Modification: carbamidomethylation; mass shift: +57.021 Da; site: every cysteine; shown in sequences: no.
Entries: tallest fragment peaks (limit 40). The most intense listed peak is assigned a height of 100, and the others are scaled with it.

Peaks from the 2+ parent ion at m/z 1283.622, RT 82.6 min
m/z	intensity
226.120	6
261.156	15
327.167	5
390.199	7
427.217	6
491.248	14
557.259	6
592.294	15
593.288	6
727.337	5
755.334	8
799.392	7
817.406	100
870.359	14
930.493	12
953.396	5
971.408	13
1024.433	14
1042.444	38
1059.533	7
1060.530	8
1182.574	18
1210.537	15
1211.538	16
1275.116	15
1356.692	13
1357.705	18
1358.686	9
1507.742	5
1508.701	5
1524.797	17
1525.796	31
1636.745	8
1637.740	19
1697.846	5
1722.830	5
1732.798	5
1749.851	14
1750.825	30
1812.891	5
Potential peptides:
1) GSGISESHDTAPAPTVEIPQTTEGGK, probability 90%
Monoisotopic mass: 2565.2195 Da | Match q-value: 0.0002 | Protein match: Nucleolar protein 16 (CELE_F49E2.5, A0A4V0IKJ7) | Protein positions: 1014-1039 | Order not fixed by the main ion series: G1-H8, P12-A13, P14-V16, P19-Q20, G24-K26
Peak identities:
- int PQ, 226.120
- y3, 261.156
- int PQT, 327.167
- y4, 390.199
- int PTVE, 427.217
- y5, 491.248
- int PQTTE, 557.259
- y6, 592.294
- a8, 727.337
- b8, 755.334
- y8-H2O, 799.392
- y8, 817.406
- b9, 870.359
- y9, 930.493
- b10-H2O, 953.396
- b10, 971.408
- b11-H2O, 1024.433
- b11, 1042.444
- y10, 1059.533
- y10 13C, 1060.530
- b13, 1210.537
- b13 13C, 1211.538
- precursor-NH3^2, 1275.116
- y13, 1356.692
- y13 13C, 1357.705
- y15, 1524.797
- y15 13C, 1525.796
- b17, 1636.745

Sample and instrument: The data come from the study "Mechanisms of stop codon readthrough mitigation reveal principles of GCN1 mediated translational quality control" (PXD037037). The study covers Caenorhabditis elegans and Homo sapiens. Digestion enzyme: trypsin. Measured on Q Exactive HF (HCD).